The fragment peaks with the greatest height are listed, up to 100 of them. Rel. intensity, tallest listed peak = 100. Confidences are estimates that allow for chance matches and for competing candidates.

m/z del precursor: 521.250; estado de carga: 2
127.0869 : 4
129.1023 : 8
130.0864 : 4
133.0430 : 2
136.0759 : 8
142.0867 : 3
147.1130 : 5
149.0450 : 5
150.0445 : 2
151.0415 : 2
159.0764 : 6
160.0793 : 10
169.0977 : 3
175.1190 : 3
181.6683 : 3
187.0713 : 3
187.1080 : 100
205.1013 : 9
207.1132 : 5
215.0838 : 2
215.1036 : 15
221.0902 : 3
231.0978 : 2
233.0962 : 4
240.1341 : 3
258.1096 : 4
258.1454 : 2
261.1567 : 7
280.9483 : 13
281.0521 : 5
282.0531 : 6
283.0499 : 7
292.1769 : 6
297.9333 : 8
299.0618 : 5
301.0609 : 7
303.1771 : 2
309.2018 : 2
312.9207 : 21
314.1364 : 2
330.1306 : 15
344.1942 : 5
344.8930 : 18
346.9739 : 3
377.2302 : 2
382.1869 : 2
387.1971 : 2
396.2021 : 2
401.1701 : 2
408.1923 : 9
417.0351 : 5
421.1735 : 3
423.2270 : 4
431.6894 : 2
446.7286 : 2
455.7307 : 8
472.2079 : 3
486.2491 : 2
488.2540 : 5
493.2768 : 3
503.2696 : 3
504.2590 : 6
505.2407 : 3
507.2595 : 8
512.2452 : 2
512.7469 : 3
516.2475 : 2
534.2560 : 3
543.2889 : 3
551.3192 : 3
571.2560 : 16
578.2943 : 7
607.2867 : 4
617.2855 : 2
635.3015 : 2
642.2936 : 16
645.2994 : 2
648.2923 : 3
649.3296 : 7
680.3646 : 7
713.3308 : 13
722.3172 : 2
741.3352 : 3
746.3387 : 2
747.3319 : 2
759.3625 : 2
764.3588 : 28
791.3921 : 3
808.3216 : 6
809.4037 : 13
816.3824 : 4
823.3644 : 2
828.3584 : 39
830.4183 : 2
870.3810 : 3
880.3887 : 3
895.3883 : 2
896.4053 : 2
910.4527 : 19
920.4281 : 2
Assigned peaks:
m/z 129.10: y1-H2O+
m/z 130.09: y1-NH3+
m/z 147.11: y1+
m/z 205.10: a2+
m/z 215.08: b2-H2O+
m/z 233.10: b2+
m/z 258.15: y2-H2O+
m/z 396.20: y6-H2O++
m/z 423.23: y3+
m/z 446.73: y7-H2O++
m/z 455.73: y7++
m/z 512.25: p-H2O++
m/z 551.32: y4+
m/z 680.36: y5+
m/z 791.39: y6-H2O+
m/z 809.40: y6+
m/z 895.39: b7+
m/z 910.45: y7+
Peptide call: MTEEKFEK (90%)
PTMs: none
Chemical formula: C45H72N10O16S
Theoretical neutral mass: 1040.4848 Da
Backbone bonds with an ion: 6 of 7
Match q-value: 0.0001
Source protein: 3-oxoacyl-[acyl-carrier-protein] reductase MabA (mabA, P9WGT3)
Protein's organism: Mycobacterium tuberculosis
Neutral mass: 1040.485 Da
Likely also present: DVDAAYM(ox)NK, 2+, precursor 521.73. Ions: b2+ 215.10, y2+ 261.16, b3+ 330.13, b4+ 401.17, y3+ 408.19, b5+ 472.21, y4+ 571.26, y5+ 642.29, y6+ 713.33, y7+ 828.36

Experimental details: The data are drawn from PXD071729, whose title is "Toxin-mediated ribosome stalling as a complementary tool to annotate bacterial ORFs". Material from Mycobacterium tuberculosis H37Rv was analysed. Protein digestion was performed with trypsin. Recorded on Orbitrap Eclipse.